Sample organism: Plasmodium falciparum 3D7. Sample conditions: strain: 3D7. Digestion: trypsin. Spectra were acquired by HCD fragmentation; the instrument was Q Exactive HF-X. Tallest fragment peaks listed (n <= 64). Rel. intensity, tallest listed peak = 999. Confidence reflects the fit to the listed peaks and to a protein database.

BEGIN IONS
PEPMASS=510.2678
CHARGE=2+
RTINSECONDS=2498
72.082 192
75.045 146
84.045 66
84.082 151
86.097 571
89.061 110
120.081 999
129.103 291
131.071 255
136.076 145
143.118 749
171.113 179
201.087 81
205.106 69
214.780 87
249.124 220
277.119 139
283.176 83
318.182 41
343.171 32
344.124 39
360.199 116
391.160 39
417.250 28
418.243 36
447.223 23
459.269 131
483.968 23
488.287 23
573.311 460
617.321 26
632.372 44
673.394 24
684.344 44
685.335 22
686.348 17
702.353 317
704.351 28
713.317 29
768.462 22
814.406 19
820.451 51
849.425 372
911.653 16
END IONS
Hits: {"GIFENVNAR": "secure"}
Theoretical neutral mass: 1018.5196 Da
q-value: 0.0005
Protein's organism: Plasmodium falciparum
Order not fixed by the main ion series: G1-I2, N7-R9
Annotated peaks: 360.199 (y(3)); 459.269 (y(4)); 573.311 (y(5)); 702.353 (y(6)); 849.425 (y(7)); 171.113 (b(2)); 318.182 (b(3)); 447.223 (b(4)); 343.171 (y(3)-17); 684.344 (y(6)-18); 143.118 (a(2)); 249.124 (internal-FE-28); 277.119 (internal-FE); 391.160 (internal-FEN); 72.082 (V immonium); 84.045 (E-18 immonium); 86.097 (L/I immonium); 120.081 (F immonium)